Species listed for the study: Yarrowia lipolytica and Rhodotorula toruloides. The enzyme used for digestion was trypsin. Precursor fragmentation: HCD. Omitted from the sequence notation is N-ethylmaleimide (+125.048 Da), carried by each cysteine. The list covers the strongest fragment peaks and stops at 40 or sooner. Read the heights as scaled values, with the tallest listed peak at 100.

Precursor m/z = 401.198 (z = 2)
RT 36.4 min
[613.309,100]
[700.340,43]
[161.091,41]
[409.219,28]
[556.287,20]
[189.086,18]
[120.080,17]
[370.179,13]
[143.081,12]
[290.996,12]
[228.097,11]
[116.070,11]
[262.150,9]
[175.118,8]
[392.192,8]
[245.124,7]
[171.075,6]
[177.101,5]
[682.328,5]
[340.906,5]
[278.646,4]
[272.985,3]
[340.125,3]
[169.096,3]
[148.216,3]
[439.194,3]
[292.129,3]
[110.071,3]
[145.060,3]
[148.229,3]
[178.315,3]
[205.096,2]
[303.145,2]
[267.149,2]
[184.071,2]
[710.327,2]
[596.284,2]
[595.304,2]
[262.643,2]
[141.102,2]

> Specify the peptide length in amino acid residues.
The peptide has 7 residues.

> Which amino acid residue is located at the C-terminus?
The residue is arginine (R).

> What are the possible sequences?
TSGFFSR, almost certain, 99%

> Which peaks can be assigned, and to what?
175.118 is y(1), 262.150 is y(2), 409.219 is y(3), 556.287 is y(4), 278.646 is y(4)^2, 613.309 is y(5), 700.340 is y(6), 189.086 is b(2), 245.124 is y(2)-17, 595.304 is y(5)-18, 596.284 is y(5)-17, 682.328 is y(6)-18, 171.075 is b(2)-18, 228.097 is b(3)-18, 161.091 is a(2), 392.192 is prec-18^2, 145.060 is int(SG), 177.101 is int(GF-28), 205.096 is int(GF), 292.129 is int(SGF), 439.194 is int(SGFF), 120.080 is imm(F)